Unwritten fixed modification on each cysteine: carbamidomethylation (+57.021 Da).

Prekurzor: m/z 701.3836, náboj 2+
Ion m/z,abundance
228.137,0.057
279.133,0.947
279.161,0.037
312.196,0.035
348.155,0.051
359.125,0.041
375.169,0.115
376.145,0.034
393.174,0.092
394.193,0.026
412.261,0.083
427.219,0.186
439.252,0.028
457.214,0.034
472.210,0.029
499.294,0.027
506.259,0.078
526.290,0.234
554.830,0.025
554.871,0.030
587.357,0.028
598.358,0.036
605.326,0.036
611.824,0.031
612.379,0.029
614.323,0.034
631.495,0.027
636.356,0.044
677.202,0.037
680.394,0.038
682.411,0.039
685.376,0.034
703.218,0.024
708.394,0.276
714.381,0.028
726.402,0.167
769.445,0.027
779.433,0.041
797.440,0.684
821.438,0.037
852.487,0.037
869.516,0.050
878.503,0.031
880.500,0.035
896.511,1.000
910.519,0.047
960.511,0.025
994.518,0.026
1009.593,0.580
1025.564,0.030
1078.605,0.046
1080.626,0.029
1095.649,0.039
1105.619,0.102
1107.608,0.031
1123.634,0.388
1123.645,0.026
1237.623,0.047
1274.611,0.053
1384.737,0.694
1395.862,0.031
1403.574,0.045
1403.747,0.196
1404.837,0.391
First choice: DPK(hib)VSLAVLNPY, probability 90%
PTMs: hydroxyisobutyrylation on K3
Theoretical neutral mass: 1400.7551 Da
Error: -1.8 ppm
Explained intensity: 63%
Protein: ATP synthase peripheral stalk subunit OSCP, mitochondrial (Atp5po, Q9DB20)
Location: 71-82
Taxon: Mus musculus
Observed mass: 1400.753 Da
Peak annotations:
y2	279.133
y3-NH3	376.145
y3	393.174
b3	427.219
y4	506.259
b4	526.290
y5	605.326
int. PK(hib)VSLA	682.411
b6-H2O	708.394
b6	726.402
a7	769.445
b7-H2O	779.433
b7	797.440
b8-H2O	878.503
b8	896.511
b9	1009.593
b10-H2O	1105.619
b10	1123.634

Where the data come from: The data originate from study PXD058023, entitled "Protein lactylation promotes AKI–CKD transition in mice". Organism(s): Mus musculus. The sample was digested using trypsin. The measurements were made on timsTOF Pro. Fragments with a clear isotope pattern were recalculated as singly charged ions.